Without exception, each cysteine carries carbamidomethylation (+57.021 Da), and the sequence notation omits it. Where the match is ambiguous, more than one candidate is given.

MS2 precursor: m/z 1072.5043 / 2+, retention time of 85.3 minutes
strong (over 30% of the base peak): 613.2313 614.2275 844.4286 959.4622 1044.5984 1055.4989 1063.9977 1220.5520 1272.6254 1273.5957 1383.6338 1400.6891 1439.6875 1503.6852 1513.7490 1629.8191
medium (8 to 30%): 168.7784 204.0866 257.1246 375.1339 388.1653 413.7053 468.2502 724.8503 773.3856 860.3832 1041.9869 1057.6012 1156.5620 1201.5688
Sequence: QQMQDIQAEIDAHNDIFK
ID confidence: 99%
Other contenders: nothing close
Share of listed intensity explained: 56%
Cleavages seen: 9 of 17
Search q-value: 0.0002
Protein match: Utrophin (UTRN, P46939)
Organism: Homo sapiens
Neutral mass: 2142.994 Da
Peak identities: 773.3856 -> y6, 844.4286 -> y7, 959.4622 -> y8, 1201.5688 -> y10, 1272.6254 -> y11, 1400.6891 -> y12, 1513.7490 -> y13, 257.1246 -> b2, 388.1653 -> b3, 1055.4989 -> y9-NH3, 1383.6338 -> y12-NH3, 613.2313 -> b5-H2O, 614.2275 -> b5-NH3, 860.3832 -> b15-H2O++, 1063.9977 -> precursor-NH3++, 375.1339 -> int MQD

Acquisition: Biological source: Homo sapiens. Experimental condition: material: retinal pigment epithelium, organelle-enriched fraction; clinical group: early AMD (Minnesota Grading System stage 2). enzyme=trypsin. The instrument in this experiment was Orbitrap Fusion Lumos.